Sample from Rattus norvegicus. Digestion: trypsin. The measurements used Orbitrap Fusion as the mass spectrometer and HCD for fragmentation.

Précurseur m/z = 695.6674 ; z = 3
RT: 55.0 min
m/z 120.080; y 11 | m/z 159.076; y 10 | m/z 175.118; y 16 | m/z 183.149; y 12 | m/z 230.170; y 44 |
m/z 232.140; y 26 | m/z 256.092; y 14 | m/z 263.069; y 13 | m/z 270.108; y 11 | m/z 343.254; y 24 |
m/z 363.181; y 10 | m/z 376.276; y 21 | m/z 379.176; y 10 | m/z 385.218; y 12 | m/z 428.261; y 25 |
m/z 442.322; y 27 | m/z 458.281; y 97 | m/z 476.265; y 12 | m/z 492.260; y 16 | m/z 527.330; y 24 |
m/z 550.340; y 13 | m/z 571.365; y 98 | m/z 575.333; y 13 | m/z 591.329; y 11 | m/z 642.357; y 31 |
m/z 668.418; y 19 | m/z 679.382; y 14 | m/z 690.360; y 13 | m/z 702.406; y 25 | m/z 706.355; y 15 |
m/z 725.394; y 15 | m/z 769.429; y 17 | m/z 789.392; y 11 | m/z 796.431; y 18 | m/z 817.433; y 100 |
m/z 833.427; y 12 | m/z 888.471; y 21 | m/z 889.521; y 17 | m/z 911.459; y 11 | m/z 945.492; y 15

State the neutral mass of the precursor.
Take the m/z, subtract 1.00728, multiply what remains by 3, and you get 2083.980 Da.

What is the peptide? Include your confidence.
[TMT6plex]-LDLMDAGTDAM[Oxidation]DVLM[Oxidation]GR
Assignment confidence: very strong, 99%

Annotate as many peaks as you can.
int(GT) = 159.076, y1 = 175.118, tag ion = 230.170, y2 = 232.140, int(M[Oxidation]D) = 263.069, b1 = 343.254, y3 = 379.176, y4-CH4SO = 428.261, b2 = 458.281, y4 = 492.260, y5-CH4SO = 527.330, b3 = 571.365, y5 = 591.329, y6-CH4SO = 642.357, b4 = 702.406, y6 = 706.355, y7-CH4SO = 789.392, b5 = 817.433, b6 = 888.471, b7 = 945.492
Apparently also in the isolation window: [TMT6plex]-LVPELDTVVPLESSK[TMT6plex], 3+, precursor 695.41. Ions: y1 = 376.276, b2 = 442.322, y3 = 550.340, b4 = 668.418, y4 = 679.382, y6 = 889.521